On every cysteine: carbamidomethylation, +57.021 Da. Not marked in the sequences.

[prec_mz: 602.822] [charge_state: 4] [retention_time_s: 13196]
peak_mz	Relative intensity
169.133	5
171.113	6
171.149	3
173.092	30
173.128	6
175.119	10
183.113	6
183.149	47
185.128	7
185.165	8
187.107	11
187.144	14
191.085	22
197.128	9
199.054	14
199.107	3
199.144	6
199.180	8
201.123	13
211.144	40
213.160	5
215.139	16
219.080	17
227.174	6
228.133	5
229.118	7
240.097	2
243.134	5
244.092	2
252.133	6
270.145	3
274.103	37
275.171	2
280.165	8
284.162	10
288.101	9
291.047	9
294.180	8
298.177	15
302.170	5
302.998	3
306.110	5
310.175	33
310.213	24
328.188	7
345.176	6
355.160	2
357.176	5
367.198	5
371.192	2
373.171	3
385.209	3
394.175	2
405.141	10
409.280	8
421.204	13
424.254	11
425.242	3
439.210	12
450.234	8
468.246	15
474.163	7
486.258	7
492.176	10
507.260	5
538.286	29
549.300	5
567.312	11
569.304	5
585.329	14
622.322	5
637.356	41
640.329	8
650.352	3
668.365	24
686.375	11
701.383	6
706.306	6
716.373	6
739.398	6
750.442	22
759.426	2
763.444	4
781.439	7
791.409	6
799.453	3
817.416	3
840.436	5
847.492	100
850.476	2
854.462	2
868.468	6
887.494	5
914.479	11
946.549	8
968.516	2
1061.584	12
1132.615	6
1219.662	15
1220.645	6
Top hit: ATPLSSTVTLSMSADVPLVVEYK
ID confidence: 99%
Molecular formula: C107H178N24O36S | Calculated mass: 2407.2556 Da | Explained intensity: 49% | Bond coverage: 12 of 22 | Source protein: Proliferating cell nuclear antigen (PCNA, P12004) | Location: 218-240
Annotated peaks:
173.092 b2
252.133 b3-18
270.145 b3
274.103 int SAD
280.165 int PLS-18
284.162 int TVT-18
288.101 int SMS-18
298.177 int PLS
302.170 int TVT
306.110 int SMS
310.175 y2
310.213 int VPL
328.188 int VVE
373.171 int SADV
385.209 int PLSS
405.141 int MSAD
409.280 int VPLV
421.204 y3-18
424.254 y7^2
425.242 int DVPL
439.210 y3
486.258 int PLSST
538.286 y4
637.356 y5
640.329 b7-18
701.383 int PLVVEY
739.398 b8-18
750.442 y6
817.416 y15-18^2
840.436 b9-18
847.492 y7
946.549 y8
1061.584 y9
1132.615 y10
1219.662 y11

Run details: The sample analysed here came from Homo sapiens. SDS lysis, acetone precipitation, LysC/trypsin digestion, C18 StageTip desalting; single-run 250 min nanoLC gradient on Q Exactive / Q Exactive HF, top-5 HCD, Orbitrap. Proteolysis was carried out with trypsin. The fragmentation method was HCD.